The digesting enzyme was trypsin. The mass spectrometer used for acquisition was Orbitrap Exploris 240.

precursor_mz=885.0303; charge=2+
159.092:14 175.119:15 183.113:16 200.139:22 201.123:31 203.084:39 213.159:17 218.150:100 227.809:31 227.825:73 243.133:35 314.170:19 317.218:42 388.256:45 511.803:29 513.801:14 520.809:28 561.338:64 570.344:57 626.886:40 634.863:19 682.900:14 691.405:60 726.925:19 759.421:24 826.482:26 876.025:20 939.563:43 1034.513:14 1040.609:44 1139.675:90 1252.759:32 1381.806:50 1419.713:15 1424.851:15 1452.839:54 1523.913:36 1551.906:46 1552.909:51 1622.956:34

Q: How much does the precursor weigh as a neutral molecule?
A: The calculation (m/z − 1.00728) × 2 returns 1768.046 Da.

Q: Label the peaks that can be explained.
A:
- y2 +AK, 218.150
- y3 +V, 317.218
- y4 +A, 388.256
- b2 +IS, 201.123
- b7, 826.482
- b8 +I, 939.563
- b9 +T, 1040.609
- b9++, 520.809
- b10 +V, 1139.675
- b10++, 570.344
- b11 +L, 1252.759
- b11++, 626.886
- b12 +E, 1381.806
- b12++, 691.405
- b13 +A, 1452.839
- b13++, 726.925
- b14 +V, 1551.906
- b15 +A, 1622.956
- y2-H2O, 200.139
- b2-H2O, 183.113
- b9-H2O++, 511.803
- b10-H2O++, 561.338
- b12-NH3++, 682.900
- a13, 1424.851
- a14, 1523.913
- p-H2O++, 876.025
- int(VL), 213.159
- int(EL), 243.133
- int(LEA), 314.170
- b14 iso1, 1552.909

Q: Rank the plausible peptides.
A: ISNIRELITVLEAVAK
P(correct): 99%

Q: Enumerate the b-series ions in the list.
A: b2, b7, b8, b9, b10, b11, b12, b13, b14 and b15.

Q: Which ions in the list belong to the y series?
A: y2, y3 and y4.

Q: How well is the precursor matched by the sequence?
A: The deviation from the calculated m/z of 885.0302 is +0.1 ppm.

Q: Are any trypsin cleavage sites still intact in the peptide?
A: Number missed: 1, directly after R5.